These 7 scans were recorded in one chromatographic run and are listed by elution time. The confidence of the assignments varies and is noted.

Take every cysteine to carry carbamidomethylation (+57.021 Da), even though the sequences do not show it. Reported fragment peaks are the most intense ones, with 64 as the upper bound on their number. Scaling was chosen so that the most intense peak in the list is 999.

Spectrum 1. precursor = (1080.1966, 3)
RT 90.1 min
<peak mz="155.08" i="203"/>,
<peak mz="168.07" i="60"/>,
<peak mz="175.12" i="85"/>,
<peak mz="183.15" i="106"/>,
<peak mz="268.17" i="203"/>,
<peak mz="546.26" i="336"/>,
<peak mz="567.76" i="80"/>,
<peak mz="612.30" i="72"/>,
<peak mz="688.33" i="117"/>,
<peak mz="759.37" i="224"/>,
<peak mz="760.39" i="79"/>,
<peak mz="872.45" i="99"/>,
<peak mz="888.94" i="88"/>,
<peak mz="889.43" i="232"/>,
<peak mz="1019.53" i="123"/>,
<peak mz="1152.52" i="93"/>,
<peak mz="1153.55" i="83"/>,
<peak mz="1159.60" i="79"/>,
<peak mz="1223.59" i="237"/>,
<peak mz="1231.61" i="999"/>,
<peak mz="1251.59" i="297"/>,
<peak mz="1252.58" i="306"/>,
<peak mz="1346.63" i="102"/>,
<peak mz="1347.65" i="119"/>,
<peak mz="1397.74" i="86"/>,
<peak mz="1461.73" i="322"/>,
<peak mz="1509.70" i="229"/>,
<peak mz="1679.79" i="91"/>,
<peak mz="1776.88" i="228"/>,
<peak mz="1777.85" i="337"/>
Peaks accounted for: [(175.12, "y1 +R"), (688.33, "y6"), (759.37, "y7 +A"), (872.45, "y8 +I"), (1019.53, "y9 +F"), (1231.61, "y11 +PD"), (1346.63, "y12 +D"), (1509.70, "y13 +Y"), (1679.79, "y15 +GI"), (1776.88, "y16 +P"), (888.94, "y16^2+"), (1152.52, "b9"), (1251.59, "b10 +V"), (1461.73, "b12 +PL"), (567.76, "b9-H2O^2+"), (1223.59, "a10"), (155.08, "int(PG)"), (268.17, "int(LPG)"), (546.26, "int(PGIYD)"), (1252.58, "b10 13C")]
Rank 1: QLRPYM[+15.9949]ESMVPLPGIYDPDFIAANQEAR as its M+1 isotope
Assignment confidence: 0.50
Lower-ranked matches: QLRPYMESM[+15.9949]VPLPGIYDPDFIAANQEAR as its M+1 isotope - 0.35
The doubt is over which residue is modified.

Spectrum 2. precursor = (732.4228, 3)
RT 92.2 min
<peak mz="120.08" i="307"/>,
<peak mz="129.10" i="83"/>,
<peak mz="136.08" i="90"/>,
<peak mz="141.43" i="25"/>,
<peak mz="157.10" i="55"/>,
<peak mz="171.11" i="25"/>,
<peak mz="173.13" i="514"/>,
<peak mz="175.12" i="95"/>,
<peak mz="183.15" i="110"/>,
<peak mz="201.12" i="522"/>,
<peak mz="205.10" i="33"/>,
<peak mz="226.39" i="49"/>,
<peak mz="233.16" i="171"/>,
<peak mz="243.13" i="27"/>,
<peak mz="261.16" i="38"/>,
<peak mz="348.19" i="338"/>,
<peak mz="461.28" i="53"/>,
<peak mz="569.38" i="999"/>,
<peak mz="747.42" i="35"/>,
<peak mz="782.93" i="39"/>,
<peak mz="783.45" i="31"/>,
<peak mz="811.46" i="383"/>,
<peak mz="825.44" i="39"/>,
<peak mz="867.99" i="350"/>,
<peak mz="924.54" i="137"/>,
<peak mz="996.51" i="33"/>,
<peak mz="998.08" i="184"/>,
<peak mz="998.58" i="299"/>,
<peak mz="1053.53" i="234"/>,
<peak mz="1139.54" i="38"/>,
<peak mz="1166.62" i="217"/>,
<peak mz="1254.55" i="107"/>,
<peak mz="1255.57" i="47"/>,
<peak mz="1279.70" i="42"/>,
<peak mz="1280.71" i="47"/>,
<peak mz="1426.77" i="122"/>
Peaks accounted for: [(175.12, "y1 +R"), (569.38, "y5"), (747.42, "y13^2+"), (811.46, "y15^2+ +GA"), (867.99, "y16^2+ +I"), (924.54, "y17^2+ +I"), (998.08, "y18^2+ +F"), (201.12, "b2 +TV"), (348.19, "b3 +F"), (461.28, "b4 +I"), (173.13, "a2"), (171.11, "int(IG)"), (233.16, "int(FI-CO)"), (261.16, "int(FI)"), (120.08, "immonium F"), (998.58, "y18^2+ 13C")]
Rank 1: TVFIIGATNRPDIIDPALLR
Assignment confidence: 0.90

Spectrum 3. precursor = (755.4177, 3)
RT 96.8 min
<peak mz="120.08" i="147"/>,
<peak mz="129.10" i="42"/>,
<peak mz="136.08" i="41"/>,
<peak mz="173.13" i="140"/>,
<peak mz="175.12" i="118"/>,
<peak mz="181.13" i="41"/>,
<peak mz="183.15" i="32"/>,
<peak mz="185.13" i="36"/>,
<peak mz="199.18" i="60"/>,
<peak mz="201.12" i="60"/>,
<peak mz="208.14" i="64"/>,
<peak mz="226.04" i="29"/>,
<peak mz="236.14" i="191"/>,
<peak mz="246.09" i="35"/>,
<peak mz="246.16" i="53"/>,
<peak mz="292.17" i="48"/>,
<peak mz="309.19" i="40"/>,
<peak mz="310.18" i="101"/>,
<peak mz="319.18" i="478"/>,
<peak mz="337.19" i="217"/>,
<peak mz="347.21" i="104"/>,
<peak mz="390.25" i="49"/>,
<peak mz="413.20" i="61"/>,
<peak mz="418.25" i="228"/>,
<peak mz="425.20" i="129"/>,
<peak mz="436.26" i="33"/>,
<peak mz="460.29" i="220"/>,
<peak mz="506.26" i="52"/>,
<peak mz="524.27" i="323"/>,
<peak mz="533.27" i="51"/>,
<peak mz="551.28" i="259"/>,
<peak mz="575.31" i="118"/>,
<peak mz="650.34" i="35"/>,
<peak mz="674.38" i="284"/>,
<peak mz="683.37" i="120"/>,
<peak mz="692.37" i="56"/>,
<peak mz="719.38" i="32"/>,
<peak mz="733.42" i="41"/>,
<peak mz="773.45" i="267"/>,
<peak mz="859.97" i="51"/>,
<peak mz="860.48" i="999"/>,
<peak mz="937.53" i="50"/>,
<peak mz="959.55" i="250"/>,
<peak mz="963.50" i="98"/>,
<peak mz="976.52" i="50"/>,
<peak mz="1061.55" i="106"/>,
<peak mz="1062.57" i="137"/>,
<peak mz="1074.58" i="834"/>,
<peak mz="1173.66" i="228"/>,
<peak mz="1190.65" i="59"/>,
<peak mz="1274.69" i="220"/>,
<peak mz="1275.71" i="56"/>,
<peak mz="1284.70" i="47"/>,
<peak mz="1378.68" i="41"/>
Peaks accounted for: [(175.12, "y1 +R"), (246.16, "y2 +A"), (347.21, "y3 +T"), (460.29, "y4 +L"), (575.31, "y5 +D"), (674.38, "y6 +V"), (773.45, "y7 +V"), (860.48, "y8 +S"), (959.55, "y9 +V"), (1074.58, "y10 +D"), (1173.66, "y11 +V"), (1274.69, "y12 +T"), (173.13, "int(TV-CO)"), (201.12, "int(TV)"), (413.20, "int(PTVD)"), (120.08, "immonium F")]
Rank 1: LTGM[+15.9949]AFRVPTVDVSVVDLTAR as its M+1 isotope
Assignment confidence: 0.90

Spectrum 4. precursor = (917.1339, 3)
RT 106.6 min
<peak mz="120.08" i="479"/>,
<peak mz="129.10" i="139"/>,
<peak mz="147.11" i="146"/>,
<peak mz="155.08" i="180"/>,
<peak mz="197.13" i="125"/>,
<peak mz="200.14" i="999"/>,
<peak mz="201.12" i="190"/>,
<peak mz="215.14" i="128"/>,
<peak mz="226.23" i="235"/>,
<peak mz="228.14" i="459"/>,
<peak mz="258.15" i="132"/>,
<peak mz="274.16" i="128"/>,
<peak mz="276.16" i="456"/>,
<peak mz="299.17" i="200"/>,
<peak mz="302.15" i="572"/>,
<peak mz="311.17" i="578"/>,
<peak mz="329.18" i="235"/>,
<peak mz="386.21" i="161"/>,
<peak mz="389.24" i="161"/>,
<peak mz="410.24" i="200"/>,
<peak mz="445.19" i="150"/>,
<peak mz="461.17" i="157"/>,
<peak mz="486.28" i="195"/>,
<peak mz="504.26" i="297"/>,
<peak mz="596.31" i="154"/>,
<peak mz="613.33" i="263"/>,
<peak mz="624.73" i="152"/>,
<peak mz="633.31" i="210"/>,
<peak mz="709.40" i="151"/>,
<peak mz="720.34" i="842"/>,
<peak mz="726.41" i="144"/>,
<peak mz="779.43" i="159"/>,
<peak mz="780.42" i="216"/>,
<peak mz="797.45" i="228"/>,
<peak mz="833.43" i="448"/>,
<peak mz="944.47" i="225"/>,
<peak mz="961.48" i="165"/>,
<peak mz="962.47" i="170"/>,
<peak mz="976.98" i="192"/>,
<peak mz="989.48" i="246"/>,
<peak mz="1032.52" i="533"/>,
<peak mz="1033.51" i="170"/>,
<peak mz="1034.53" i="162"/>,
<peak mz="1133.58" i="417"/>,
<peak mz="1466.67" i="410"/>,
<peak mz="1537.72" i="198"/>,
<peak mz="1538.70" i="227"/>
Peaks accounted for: [(147.11, "y1 +K"), (276.16, "y2 +E"), (389.24, "y3 +I"), (504.26, "y4 +D"), (633.31, "y5 +E"), (720.34, "y6 +S"), (833.43, "y7 +L"), (961.48, "y8 +Q"), (1032.52, "y9 +A"), (1133.58, "y10 +T"), (1466.67, "y13 +SDM"), (1537.72, "y14 +A"), (228.14, "b2 +NI"), (329.18, "b3 +T"), (613.33, "b6 +VNA"), (726.41, "b7 +I"), (797.45, "b8 +A"), (129.10, "y1-H2O"), (258.15, "y2-H2O"), (944.47, "y8-NH3"), (311.17, "b3-H2O"), (410.24, "b4-H2O"), (596.31, "b6-NH3"), (709.40, "b7-NH3"), (779.43, "b8-H2O"), (780.42, "b8-NH3"), (200.14, "a2"), (155.08, "int(PG)"), (201.12, "int(TV)"), (299.17, "int(NAI)"), (302.15, "int(PGF)"), (386.21, "int(TVNA)"), (445.19, "int(LSED)"), (120.08, "immonium F")]
Rank 1: NITVNAIAPGFIASDMTAQLSEDIEK as its M+1 isotope
Assignment confidence: 0.99

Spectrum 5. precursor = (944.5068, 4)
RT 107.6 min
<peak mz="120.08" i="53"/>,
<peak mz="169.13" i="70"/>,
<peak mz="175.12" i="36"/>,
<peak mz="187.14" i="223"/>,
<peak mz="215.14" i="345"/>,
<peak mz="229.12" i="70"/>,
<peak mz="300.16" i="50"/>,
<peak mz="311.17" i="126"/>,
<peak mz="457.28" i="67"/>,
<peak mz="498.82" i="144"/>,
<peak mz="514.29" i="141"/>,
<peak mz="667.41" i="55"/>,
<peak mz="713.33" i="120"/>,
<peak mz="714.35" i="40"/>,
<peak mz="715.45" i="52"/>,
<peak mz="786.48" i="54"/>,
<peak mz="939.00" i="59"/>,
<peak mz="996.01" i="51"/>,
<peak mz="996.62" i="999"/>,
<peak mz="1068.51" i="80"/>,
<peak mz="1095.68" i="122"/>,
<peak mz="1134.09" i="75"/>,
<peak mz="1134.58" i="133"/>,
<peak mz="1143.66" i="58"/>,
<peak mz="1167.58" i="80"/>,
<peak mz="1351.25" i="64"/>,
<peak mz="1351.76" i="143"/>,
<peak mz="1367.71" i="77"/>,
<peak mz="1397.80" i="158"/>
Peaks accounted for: [(175.12, "y1 +R"), (715.45, "y6"), (786.48, "y7 +A"), (996.62, "y9 +PI"), (498.82, "y9^2+"), (1095.68, "y10 +V"), (1397.80, "y13 +NST"), (1351.25, "y25^2+"), (215.14, "b2 +TL"), (514.29, "b5 +VEA"), (187.14, "a2"), (229.12, "int(VE)"), (300.16, "int(VEA)"), (311.17, "int(NPV)"), (120.08, "immonium F"), (1351.76, "y25^2+ 13C")]
Rank 1: TLVEAVADNCPDAFIHIISNPVNSTVPIAAEVLKR as its M+1 isotope
Assignment confidence: 0.85
Lower-ranked matches: something unlisted - 0.15

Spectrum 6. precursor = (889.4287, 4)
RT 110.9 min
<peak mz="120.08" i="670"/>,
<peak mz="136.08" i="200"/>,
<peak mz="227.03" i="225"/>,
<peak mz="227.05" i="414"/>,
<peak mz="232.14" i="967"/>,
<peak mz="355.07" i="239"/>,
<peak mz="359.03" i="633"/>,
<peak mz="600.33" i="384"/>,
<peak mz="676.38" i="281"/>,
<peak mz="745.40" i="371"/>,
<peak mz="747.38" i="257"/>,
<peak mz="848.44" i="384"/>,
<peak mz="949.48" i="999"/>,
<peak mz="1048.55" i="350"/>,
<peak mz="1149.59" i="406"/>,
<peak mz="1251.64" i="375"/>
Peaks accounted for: [(232.14, "y2 +GR"), (747.38, "y6"), (848.44, "y7 +T"), (949.48, "y8 +T"), (1048.55, "y9 +V"), (1149.59, "y10 +T"), (676.38, "b7"), (745.40, "b8-H2O"), (120.08, "immonium F")]
Rank 1: HTGPGLLSMANAGSDTN[+0.9840]GSQFFITTVTTTWLDGR
Assignment confidence: 0.40
Lower-ranked matches: HTGPGLLSMAN[+0.9840]AGSDTNGSQFFITTVTTTWLDGR - 0.10; HTGPGLLSMANAGSDTNGSQFFITTVTTTWLDGR as its M+1 isotope - 0.10; something unlisted - 0.40
Either deamidation, or the instrument picked a heavier isotope.

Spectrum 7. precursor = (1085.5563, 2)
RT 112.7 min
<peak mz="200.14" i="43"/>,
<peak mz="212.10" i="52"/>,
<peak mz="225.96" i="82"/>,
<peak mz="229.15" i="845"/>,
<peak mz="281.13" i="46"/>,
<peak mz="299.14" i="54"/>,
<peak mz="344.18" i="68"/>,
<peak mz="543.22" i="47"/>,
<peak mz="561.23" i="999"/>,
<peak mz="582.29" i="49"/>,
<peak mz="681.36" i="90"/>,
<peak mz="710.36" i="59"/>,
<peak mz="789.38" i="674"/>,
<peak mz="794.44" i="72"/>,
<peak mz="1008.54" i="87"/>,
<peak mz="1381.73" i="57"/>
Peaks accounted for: [(229.15, "y2 +PL"), (344.18, "y3 +D"), (789.38, "y8"), (794.44, "b9"), (1008.54, "b11 +VD"), (1381.73, "b14 +PLY"), (212.10, "int(GGP)"), (299.14, "int(PGGS)"), (561.23, "int(PGGSFD)")]
Rank 1: IAGGPLGEVVDPLYPGGSFDPL
Assignment confidence: 0.60
Lower-ranked matches: something unlisted - 0.40

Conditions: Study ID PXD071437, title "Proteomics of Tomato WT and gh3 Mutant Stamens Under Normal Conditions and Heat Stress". Origin (species): Solanum lycopersicum. The digest was prepared with trypsin. Run on Q Exactive.